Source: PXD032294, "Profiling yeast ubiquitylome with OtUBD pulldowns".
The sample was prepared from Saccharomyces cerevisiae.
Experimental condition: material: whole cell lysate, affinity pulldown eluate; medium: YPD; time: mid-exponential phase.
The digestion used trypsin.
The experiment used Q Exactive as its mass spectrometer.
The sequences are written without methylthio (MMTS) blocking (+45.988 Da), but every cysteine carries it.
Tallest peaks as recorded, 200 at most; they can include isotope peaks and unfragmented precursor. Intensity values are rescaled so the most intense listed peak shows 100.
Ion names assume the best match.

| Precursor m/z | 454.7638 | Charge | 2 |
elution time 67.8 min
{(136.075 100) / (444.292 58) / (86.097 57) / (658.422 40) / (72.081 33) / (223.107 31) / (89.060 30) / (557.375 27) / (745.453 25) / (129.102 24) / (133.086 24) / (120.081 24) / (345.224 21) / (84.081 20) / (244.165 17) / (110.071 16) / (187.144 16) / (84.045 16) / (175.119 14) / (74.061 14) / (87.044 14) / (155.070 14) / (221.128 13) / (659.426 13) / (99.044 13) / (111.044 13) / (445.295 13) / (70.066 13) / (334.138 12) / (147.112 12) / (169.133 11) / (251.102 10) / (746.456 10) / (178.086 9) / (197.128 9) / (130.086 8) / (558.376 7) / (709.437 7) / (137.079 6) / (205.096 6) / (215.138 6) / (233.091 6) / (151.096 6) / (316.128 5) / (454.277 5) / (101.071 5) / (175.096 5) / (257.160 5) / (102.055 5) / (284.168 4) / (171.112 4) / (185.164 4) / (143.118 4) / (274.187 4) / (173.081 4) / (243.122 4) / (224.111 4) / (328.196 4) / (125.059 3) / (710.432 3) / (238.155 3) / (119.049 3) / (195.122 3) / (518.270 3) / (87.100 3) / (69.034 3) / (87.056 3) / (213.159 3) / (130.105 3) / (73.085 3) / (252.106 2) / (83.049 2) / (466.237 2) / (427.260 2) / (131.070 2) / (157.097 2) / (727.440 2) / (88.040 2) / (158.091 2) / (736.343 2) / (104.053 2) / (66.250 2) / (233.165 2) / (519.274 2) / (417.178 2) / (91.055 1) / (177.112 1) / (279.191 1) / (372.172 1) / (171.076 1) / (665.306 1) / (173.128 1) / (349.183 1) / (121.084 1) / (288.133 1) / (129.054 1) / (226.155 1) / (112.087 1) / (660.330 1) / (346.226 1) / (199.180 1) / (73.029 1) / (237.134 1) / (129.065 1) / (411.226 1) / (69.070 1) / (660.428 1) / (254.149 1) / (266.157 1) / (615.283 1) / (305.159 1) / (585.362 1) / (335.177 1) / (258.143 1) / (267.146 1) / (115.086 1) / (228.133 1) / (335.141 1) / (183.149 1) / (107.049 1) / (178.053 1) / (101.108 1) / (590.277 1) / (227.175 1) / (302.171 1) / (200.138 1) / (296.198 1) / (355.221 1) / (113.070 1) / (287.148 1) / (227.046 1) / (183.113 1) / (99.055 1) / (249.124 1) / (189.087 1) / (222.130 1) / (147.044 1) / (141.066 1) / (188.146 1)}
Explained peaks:
immonium V 72.08
immonium V isotope 73.09
immonium T 74.06
immonium L/I 86.10
immonium L/I isotope 87.10
immonium R-NH3 112.09
immonium Y 136.08
immonium Y isotope 137.08
internal VA-CO 143.12
y1-NH3 158.09
internal ST-H2O 171.08
internal VA 171.11
y1 175.12
internal IV-CO 185.16
internal TI-CO 187.14
internal TI-CO isotope 188.15
internal ST 189.09
internal TI-H2O 197.13
internal IV 213.16
internal TI 215.14
a2 223.11
a2 isotope 224.11
b2-H2O 233.09
b2 251.10
b2 isotope 252.11
y2-NH3 257.16
y2 274.19
y5^2 279.19
internal STI 302.17
y3-NH3 328.20
b3-H2O 334.14
b3-H2O isotope 335.14
y3 345.22
y3 isotope 346.23
y4 444.29
y4 isotope 445.30
y5 557.38
y5 isotope 558.38
y6 658.42
y6 isotope 659.43
y6 2nd isotope 660.43
y7-H2O 727.44
y7 745.45
y7 isotope 746.46
Possible identities:
#1 YSTIVAVR (very high)
Intensity explained: 57% | Bond coverage: 7 of 7 | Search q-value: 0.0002 | Protein: Lysophospholipase NTE1 (NTE1, Q04958) | Position in protein: 1034-1041